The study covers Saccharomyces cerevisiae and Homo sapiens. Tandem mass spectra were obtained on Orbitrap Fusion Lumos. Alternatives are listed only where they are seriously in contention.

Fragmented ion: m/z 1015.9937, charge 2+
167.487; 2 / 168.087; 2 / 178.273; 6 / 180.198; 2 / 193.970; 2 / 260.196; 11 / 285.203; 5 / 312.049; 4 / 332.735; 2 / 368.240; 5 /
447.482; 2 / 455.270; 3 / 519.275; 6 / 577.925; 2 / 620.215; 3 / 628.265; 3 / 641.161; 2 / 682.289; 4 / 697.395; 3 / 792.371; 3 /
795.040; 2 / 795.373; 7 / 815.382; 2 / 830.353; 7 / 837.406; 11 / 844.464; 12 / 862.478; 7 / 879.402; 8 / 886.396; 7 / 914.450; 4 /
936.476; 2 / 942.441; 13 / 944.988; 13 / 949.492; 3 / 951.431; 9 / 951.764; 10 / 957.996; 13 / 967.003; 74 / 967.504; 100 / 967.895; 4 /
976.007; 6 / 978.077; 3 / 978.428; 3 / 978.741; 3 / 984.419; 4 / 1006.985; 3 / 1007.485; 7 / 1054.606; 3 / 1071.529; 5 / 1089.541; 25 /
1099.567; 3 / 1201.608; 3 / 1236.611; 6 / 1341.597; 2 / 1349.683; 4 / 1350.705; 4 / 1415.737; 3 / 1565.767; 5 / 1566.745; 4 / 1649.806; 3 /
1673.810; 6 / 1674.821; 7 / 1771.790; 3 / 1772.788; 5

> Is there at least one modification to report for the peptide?
Yes, it carries phosphorylation on T3.

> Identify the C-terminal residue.
Lysine (K)

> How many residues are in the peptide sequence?
Peptide length = 18 residues.

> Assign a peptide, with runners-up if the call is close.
{"RKT(ph)SELFPLSGSESGDIK": "90%", "RKTS(ph)ELFPLSGSESGDIK": "10%"}

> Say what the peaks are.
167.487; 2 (?) / 168.087; 2 (?) / 178.273; 6 (?) / 180.198; 2 (?) / 193.970; 2 (?) / 260.196; 11 (y2) / 285.203; 5 (b2) / 312.049; 4 (?) / 332.735; 2 (?) / 368.240; 5 (b3-H3PO4) /
447.482; 2 (?) / 455.270; 3 (b4-H3PO4) / 519.275; 6 (y5) / 577.925; 2 (?) / 620.215; 3 (?) / 628.265; 3 (?) / 641.161; 2 (?) / 682.289; 4 (b5) / 697.395; 3 (b6-H3PO4) / 792.371; 3 (y8) /
795.040; 2 (?) / 795.373; 7 (b6) / 815.382; 2 (?) / 830.353; 7 (?) / 837.406; 11 (b16-H3PO4^2+) / 844.464; 12 (b7-H3PO4) / 862.478; 7 (?) / 879.402; 8 (y9) / 886.396; 7 (b16^2+) / 914.450; 4 (a7) /
936.476; 2 (?) / 942.441; 13 (b7) / 944.988; 13 (?) / 949.492; 3 (?) / 951.431; 9 (?) / 951.764; 10 (?) / 957.996; 13 (?) / 967.003; 74 (precursor-H3PO4^2+) / 967.504; 100 (precursor-H3PO4^2+ isotope) / 967.895; 4 (?) /
976.007; 6 (?) / 978.077; 3 (?) / 978.428; 3 (?) / 978.741; 3 (?) / 984.419; 4 (?) / 1006.985; 3 (precursor-H2O^2+) / 1007.485; 7 (precursor-NH3^2+) / 1054.606; 3 (b9-H3PO4) / 1071.529; 5 (y11-H2O) / 1089.541; 25 (y11) /
1099.567; 3 (?) / 1201.608; 3 (?) / 1236.611; 6 (y12) / 1341.597; 2 (?) / 1349.683; 4 (y13) / 1350.705; 4 (y13 isotope) / 1415.737; 3 (?) / 1565.767; 5 (y15) / 1566.745; 4 (y15 isotope) / 1649.806; 3 (?) /
1673.810; 6 (b16-H3PO4) / 1674.821; 7 (b16-H3PO4 isotope) / 1771.790; 3 (b16) / 1772.788; 5 (b16 isotope)